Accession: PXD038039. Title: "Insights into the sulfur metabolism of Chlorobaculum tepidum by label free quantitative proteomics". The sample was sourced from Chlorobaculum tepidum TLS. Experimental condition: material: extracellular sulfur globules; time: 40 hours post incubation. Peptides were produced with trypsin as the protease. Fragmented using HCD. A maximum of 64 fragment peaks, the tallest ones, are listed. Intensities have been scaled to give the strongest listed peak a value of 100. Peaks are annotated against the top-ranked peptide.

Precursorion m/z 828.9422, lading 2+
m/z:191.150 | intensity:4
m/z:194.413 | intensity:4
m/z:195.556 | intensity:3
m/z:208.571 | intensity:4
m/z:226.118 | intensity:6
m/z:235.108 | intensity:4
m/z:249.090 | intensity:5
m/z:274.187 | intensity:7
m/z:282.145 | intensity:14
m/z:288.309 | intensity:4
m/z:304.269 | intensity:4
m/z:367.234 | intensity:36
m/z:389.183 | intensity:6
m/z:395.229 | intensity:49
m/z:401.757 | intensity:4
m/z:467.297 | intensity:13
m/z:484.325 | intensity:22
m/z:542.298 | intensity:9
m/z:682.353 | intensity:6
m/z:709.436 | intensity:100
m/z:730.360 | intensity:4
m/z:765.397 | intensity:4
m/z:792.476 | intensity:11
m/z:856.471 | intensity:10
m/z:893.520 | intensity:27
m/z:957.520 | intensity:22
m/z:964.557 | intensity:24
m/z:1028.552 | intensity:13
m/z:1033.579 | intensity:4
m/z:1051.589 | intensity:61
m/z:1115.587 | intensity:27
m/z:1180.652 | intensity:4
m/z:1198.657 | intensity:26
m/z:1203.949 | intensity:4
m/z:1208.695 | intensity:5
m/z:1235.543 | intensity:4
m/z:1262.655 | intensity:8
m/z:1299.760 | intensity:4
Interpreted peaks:
y6	709.436
y10-CH4SO	1051.589
b4	395.229
a4	367.234
y10	1115.587
y8-CH4SO	893.520
y11-CH4SO	1198.657
y9-CH4SO	964.557
y8	957.520
y4	484.325
b3	282.145
y9	1028.552
y4-NH3	467.297
y7-CH4SO	792.476
y7	856.471
b5	542.298
y11	1262.655
y2	274.187
b7-H2O	682.353
PQ internal	226.118
TM(ox) internal	249.090
FS internal	235.108
Hits:
1. (pyro)-QVALFSATM(ox)PQPIVR	0.99
Monoisotopic mass: 1655.8705 Da
Explained intensity: 88%
Cleavages seen: 9 of 14
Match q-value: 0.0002
Protein: ATP-dependent RNA helicase DeaD (deaD-1, Q8KET5)
Protein positions: 203-217
Species: Chlorobaculum tepidum
Neutral mass: 1655.870 Da